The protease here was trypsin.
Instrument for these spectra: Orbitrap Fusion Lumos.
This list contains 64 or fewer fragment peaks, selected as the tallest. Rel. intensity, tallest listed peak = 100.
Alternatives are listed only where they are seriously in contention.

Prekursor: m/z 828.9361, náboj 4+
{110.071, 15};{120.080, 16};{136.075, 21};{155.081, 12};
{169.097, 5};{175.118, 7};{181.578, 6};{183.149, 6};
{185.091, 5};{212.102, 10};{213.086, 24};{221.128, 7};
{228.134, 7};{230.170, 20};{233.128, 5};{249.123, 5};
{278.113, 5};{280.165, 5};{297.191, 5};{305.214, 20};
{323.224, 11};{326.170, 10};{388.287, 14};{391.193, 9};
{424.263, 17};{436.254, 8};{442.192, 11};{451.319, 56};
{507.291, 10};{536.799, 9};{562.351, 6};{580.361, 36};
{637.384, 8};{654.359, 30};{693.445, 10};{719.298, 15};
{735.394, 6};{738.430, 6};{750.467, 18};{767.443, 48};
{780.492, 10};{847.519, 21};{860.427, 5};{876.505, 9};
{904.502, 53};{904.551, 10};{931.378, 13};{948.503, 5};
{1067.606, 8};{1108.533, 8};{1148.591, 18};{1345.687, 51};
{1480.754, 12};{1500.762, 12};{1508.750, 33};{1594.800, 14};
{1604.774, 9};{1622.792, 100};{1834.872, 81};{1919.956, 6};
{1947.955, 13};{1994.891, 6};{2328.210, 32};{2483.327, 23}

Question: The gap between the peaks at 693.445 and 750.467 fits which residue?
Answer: A gap of 57.022 fits glycine (G), residue mass 57.021.

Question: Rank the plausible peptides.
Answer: (+304.21)-MAFIHPATGDYNPDLVQAYGPGLEK(+304.21) - 0.99

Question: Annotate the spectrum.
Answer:
1622.792	b12
1834.872	b14
451.319	y1
904.502	b5
1345.687	b10
767.443	b4
580.361	y2
1508.750	b11
654.359	b3
213.086	internal PD
847.519	y5
136.075	imm. Y
305.214	cleaved tag
750.467	y4
424.263	y5 2+
120.080	imm. F
110.071	imm. H
1594.800	a12
1947.955	b15
155.081	internal GP
1480.754	a11
442.192	internal PATGD
212.102	internal NP
326.170	internal PDL
507.291	b2
693.445	y3
876.505	a5
1604.774	b12-H2O
536.799	b7 2+
436.254	b1
1067.606	y7
228.134	internal VQ
562.351	y2-H2O
1919.956	a15
169.097	internal PA
278.113	internal YN
860.427	b13 2+
185.091	internal PD-CO

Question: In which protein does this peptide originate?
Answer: Filamin-B (Flnb, Q80X90), residues 633 to 657.

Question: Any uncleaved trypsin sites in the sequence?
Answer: None were missed.

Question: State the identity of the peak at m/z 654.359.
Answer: m/z 654.359 represents b3, namely the first 3 residues (MAF), charge 1+.